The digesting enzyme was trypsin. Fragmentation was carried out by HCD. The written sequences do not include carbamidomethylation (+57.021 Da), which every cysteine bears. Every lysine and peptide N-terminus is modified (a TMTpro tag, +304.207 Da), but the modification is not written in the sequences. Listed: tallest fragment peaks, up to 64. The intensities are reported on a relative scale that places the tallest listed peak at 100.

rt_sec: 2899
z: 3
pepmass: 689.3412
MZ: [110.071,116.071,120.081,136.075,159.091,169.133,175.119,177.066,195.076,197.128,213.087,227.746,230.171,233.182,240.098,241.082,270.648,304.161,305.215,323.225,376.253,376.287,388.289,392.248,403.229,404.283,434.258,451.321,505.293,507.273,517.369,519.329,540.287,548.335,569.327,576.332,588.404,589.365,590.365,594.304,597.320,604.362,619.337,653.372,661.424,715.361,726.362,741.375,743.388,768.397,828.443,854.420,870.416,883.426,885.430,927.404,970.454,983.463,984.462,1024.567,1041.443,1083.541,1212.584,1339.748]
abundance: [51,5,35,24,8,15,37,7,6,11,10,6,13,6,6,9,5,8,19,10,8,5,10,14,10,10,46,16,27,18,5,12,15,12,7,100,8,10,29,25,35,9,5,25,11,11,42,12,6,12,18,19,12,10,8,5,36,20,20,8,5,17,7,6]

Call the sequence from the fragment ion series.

Precursor m/z 689.3412 at 3+ works out to 2065.002 Da neutral mass.

y series, reading in from the C-terminus, initial value water plus a proton (19.018):
y1 175.119: +156.101 = R
y2 304.161: +129.042 = E
y3 403.229: +99.068 = V
y4 540.287: +137.058 = H
y5 653.372: +113.085 = L/I
y6 768.397: +115.025 = D
y7 883.426: +115.029 = D
y8 970.454: +87.028 = S
y9 1083.541: +113.087 = L/I
y10 1212.584: +129.043 = E
What remains between the final y ion and the whole peptide (MH+)? 853.43 = an open gap

b-ion ladder, read starting at the N-terminus, from a single proton (1.007):
b1 434.258: +433.251 = E with the terminal +304.21
b2 597.320: +163.062 = Y
b3 726.362: +129.042 = E
b4 854.420: +128.058 = Q
b5 983.463: +129.043 = E

Answer: the peptide is EYEQELSDDLHVER, with calculated mass 2064.992 Da. The steps do not tell L from I, so the letters chosen there are not shown by the ladders.

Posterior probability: 0.99
Peak assignments: y1 (175.119); y2 (304.161); y3 (403.229); y4 (540.287); y4^2 (270.648); y5 (653.372); y6 (768.397); y7 (883.426); y8 (970.454); y9 (1083.541); y10 (1212.584); b1 (434.258); b2 (597.320); b3 (726.362); b4 (854.420); b5 (983.463); a2 (569.327); imm(H) (110.071); imm(Y) (136.075); tag ion (305.215); b5 13C (984.462)